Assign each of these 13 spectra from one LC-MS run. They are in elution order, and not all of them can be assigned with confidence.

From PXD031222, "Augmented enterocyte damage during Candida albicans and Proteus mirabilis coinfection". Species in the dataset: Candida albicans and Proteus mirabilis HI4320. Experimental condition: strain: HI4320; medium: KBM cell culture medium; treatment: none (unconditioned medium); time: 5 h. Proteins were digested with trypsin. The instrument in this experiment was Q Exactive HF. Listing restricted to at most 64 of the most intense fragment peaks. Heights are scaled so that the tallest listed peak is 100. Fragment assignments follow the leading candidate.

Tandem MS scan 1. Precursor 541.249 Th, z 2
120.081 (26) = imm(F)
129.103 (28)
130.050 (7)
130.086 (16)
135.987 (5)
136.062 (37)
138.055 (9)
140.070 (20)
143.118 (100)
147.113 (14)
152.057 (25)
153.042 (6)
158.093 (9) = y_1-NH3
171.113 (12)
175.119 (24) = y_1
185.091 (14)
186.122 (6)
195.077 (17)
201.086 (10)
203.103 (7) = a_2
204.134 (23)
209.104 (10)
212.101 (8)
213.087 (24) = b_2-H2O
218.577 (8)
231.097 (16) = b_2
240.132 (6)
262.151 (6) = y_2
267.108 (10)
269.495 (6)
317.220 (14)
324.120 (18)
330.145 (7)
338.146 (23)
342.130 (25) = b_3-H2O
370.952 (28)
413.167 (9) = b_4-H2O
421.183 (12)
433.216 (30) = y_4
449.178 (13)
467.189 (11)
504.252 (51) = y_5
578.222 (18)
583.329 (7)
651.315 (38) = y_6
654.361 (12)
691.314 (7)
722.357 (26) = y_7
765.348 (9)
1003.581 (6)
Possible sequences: {"ETEAFAGNSR": "99%"}
Modifications: none
Matched intensity: 33%
Cleavages seen: 7 of 9
Stretches of unproven order: E1-T2, G7-N8

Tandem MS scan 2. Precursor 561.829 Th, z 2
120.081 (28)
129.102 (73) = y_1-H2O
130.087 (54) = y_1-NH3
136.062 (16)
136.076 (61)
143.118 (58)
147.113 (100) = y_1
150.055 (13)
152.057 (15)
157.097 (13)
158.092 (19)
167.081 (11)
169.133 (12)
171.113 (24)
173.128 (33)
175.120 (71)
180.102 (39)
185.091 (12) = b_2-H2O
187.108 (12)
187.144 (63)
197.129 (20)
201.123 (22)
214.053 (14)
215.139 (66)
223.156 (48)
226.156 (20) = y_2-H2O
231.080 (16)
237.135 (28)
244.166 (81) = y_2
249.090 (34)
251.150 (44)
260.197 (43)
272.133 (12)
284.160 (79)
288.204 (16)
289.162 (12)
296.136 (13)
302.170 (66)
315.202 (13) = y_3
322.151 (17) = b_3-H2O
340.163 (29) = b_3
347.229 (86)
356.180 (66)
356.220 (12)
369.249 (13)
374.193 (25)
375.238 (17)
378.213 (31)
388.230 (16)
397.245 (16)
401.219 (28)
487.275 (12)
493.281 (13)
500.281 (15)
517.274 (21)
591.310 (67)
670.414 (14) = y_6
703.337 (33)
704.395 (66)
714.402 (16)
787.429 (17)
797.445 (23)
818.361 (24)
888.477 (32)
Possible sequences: {"TTHILEIAPK": "99%"}
Modifications: none
Matched intensity: 20%
Cleavages seen: 5 of 9
Stretches of unproven order: T1-H3, L5-I7

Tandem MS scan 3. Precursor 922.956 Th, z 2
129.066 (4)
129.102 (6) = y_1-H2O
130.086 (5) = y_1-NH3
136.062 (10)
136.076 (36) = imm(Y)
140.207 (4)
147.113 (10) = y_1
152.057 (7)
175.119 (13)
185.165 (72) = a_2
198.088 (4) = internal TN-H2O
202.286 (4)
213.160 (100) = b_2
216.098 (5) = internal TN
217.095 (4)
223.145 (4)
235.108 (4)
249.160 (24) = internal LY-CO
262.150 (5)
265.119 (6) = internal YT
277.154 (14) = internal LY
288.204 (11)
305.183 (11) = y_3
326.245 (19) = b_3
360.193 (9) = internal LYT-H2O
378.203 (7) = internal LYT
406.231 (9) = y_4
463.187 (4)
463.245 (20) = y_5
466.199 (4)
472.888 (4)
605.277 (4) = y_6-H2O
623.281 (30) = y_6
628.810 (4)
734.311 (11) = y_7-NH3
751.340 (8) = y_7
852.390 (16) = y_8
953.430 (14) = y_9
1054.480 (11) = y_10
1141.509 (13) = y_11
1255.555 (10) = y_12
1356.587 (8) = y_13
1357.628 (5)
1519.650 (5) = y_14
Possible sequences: {"LVLYTNSTTTQC[Carbamidomethyl]GTGTK": "99%"}
Modifications: carbamidomethylation on C12
Matched intensity: 84%
Cleavages seen: 14 of 16
Stretches of unproven order: L1-V2, G15-T16

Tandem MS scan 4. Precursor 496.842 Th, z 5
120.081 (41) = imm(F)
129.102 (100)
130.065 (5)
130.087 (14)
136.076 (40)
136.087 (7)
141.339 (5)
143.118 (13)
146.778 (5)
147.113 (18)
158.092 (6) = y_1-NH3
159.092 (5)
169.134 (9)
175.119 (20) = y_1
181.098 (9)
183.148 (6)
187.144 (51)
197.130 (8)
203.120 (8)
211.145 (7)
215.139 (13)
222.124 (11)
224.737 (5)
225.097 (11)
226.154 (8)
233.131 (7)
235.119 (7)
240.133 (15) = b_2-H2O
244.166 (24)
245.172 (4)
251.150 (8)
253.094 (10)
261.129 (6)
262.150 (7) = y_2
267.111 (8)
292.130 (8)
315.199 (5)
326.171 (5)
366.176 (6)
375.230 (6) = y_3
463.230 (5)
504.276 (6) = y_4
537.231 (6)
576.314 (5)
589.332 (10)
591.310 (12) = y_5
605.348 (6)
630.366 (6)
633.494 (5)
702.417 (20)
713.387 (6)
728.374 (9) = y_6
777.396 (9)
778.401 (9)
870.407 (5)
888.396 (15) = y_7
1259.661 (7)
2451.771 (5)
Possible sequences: {"EKPLDHLM[Oxidation]FIQSHC[Carbamidomethyl]HSEISR": "90%"}
Modifications: oxidation on M8 and carbamidomethylation on C14
Matched intensity: 20%
Cleavages seen: 7 of 19
Stretches of unproven order: E1-H13

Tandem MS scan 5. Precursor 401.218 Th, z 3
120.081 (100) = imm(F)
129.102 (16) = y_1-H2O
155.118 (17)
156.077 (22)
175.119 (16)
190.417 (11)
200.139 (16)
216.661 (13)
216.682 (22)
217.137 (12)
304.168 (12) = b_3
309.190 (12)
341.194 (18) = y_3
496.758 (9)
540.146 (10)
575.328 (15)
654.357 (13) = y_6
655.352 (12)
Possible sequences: {"FGVMLAELHGK": "90%"}
Modifications: none
Matched intensity: 46%
Cleavages seen: 3 of 10
Stretches of unproven order: F1-V3, M4-L5, A6-L8, H9-K11

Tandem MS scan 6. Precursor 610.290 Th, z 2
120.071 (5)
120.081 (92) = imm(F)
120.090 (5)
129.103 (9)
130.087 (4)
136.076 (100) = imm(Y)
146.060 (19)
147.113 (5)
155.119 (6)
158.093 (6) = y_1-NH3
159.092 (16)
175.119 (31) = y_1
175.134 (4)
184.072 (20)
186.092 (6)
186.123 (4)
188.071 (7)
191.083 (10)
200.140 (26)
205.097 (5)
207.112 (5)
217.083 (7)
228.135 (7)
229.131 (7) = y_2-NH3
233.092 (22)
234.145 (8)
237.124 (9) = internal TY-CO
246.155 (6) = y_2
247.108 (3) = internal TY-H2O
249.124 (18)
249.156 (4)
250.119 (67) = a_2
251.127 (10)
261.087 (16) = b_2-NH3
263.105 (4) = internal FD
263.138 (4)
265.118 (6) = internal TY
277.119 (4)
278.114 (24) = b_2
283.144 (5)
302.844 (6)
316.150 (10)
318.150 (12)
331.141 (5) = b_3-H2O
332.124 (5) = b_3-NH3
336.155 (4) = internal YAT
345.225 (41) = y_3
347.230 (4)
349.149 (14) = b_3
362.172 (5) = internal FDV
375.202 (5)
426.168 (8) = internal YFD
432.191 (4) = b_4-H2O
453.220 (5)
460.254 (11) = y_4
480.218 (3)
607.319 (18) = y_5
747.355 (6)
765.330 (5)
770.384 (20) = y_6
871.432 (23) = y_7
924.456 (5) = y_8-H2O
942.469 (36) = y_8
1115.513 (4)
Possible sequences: {"NYATYFDVAR": "99%"}
Modifications: none
Matched intensity: 65%
Cleavages seen: 8 of 9
Stretches of unproven order: N1-Y2

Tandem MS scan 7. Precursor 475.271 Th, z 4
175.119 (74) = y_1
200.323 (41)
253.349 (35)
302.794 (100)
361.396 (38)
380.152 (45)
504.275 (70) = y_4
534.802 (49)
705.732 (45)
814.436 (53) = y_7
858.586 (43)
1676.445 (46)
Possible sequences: {"VGQSLLLHHVPNVLSER": "60%"}

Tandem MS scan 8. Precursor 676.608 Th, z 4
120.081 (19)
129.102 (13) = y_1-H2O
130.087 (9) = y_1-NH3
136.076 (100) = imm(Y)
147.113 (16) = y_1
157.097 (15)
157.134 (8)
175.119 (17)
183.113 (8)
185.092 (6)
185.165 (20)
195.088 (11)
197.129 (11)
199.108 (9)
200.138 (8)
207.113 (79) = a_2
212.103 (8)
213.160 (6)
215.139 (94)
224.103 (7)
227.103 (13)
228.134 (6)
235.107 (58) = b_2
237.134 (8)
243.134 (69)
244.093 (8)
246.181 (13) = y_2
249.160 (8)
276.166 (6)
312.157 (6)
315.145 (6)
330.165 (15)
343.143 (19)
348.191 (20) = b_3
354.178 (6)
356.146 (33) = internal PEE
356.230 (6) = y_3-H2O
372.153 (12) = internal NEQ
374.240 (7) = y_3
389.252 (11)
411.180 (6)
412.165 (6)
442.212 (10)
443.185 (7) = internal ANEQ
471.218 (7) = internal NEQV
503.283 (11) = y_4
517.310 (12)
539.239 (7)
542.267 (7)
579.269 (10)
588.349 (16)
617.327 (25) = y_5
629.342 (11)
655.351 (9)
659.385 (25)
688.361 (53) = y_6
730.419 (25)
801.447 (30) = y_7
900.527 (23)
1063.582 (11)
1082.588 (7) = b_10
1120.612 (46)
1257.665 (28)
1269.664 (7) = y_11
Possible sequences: {"AYIVSQGHLIAHGSPEEILANEQVK": "90%"}
Modifications: none
Matched intensity: 43%
Cleavages seen: 11 of 24
Stretches of unproven order: A1-Y2, V4-I10, A11-S14, P15-I18
Likely co-fragmented peptide: LESPGGMVHGYGLAAAQLTR, 3+, precursor 676.68. Ions: y_1 at 175.119, b_2 at 243.134, y_2 at 276.166, b_3 at 330.165, y_3 at 389.252, y_4 at 517.310, y_5 at 588.349, y_6 at 659.385, y_7 at 730.419, y_9 at 900.527, y_10 at 1063.582, y_11 at 1120.612, y_12 at 1257.665

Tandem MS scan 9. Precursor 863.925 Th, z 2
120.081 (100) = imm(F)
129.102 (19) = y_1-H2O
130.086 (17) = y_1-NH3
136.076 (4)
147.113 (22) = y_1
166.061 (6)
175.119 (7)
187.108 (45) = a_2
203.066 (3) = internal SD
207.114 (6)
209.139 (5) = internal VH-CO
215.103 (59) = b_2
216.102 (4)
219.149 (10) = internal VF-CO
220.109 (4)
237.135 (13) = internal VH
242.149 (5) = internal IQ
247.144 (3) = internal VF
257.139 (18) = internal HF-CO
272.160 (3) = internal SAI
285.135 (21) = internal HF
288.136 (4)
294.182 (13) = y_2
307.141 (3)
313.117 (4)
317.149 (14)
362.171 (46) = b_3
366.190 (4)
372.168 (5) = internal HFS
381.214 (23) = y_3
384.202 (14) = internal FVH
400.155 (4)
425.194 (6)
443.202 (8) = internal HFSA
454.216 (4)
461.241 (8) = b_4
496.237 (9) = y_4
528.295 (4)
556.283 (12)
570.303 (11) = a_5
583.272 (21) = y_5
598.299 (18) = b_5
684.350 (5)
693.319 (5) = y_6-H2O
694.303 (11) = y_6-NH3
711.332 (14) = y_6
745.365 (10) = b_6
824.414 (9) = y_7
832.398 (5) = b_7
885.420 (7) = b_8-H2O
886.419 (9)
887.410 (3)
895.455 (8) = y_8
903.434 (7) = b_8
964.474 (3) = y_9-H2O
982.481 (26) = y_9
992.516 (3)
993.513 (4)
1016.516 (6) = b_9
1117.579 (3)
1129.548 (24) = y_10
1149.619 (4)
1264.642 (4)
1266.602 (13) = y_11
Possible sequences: {"DVFVHFSAIQSDSFK": "99%"}
Modifications: none
Matched intensity: 84%
Cleavages seen: 13 of 14
Stretches of unproven order: D1-V2

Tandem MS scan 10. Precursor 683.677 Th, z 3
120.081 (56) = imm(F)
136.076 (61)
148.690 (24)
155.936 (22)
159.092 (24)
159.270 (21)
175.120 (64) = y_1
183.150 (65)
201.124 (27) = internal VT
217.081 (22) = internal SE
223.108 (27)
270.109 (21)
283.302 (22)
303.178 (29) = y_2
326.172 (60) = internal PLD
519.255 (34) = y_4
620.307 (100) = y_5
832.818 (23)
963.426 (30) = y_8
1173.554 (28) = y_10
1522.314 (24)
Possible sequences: {"ATASEVFGIPLDEVTSEQR": "90%"}
Modifications: none
Matched intensity: 58%
Cleavages seen: 6 of 18
Stretches of unproven order: A1-I9, P10-L11, D12-V14, S16-E17

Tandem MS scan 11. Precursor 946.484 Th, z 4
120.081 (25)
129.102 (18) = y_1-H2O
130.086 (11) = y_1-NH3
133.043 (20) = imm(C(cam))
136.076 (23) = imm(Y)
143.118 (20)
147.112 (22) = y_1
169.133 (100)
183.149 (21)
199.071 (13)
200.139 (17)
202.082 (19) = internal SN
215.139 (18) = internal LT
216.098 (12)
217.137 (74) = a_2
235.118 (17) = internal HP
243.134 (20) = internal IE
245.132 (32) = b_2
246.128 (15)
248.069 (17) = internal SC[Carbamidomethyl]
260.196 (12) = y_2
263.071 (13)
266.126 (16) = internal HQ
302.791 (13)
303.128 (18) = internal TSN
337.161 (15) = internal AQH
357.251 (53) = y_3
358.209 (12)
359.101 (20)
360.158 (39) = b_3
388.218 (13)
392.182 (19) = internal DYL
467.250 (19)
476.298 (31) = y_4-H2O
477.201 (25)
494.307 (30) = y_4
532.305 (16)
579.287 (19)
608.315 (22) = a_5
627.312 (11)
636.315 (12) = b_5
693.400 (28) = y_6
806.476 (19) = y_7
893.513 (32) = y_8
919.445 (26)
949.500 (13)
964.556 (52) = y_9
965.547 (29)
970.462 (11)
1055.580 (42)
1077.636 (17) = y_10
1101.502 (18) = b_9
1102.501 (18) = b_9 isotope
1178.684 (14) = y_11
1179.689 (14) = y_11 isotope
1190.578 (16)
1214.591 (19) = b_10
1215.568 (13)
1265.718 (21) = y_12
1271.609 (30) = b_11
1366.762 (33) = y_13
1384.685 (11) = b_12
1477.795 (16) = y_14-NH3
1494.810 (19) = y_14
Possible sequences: {"LMDYLAEHQIGIESC[Carbamidomethyl]LTSNIQTSTIASLAQHPLK": "99%"}
Modifications: carbamidomethylation on C15
Matched intensity: 63%
Cleavages seen: 20 of 33
Stretches of unproven order: L1-M2, Y4-L5, A6-Q9, E13-I20, A29-Q30

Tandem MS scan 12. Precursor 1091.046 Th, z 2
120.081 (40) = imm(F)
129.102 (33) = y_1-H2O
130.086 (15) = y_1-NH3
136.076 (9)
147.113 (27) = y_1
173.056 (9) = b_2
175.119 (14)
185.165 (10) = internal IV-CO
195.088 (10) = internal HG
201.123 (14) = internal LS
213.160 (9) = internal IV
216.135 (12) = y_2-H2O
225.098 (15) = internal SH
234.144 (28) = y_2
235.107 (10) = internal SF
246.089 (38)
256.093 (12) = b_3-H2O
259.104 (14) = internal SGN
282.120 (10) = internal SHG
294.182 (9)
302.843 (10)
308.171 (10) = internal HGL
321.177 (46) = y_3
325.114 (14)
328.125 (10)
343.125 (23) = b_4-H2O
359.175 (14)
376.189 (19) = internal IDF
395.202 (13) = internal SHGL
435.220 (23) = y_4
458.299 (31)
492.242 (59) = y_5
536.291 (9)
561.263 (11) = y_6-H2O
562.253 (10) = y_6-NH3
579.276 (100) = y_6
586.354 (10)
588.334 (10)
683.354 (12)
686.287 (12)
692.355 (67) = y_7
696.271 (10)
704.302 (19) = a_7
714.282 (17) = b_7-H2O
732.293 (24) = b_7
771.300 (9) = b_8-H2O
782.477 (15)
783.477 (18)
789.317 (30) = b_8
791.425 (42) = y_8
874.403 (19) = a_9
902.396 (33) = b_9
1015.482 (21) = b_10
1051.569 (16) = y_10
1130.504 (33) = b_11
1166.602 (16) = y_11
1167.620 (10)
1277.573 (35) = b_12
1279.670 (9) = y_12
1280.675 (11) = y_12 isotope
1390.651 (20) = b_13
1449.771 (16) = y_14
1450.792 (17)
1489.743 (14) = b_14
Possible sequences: {"DGTSFSHGLIDFIVLSGNSSK": "99%"}
Modifications: none
Matched intensity: 79%
Cleavages seen: 15 of 20
Stretches of unproven order: D1-G2, T3-H7

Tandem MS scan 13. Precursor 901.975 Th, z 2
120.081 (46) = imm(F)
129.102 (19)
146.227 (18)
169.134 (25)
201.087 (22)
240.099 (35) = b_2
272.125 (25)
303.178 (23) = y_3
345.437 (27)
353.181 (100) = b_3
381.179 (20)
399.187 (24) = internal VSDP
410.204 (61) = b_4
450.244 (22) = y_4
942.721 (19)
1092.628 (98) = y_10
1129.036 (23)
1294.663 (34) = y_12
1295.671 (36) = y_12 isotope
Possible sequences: {"[Gln->pyro-Glu]-QQLGVSDPTFLLAFAGR": "90%"}
Modifications: cyclisation to pyroglutamate on the N-terminus
Matched intensity: 71%
Cleavages seen: 7 of 16
Stretches of unproven order: Q1-Q2, S6-D7, P8-A13, A15-R17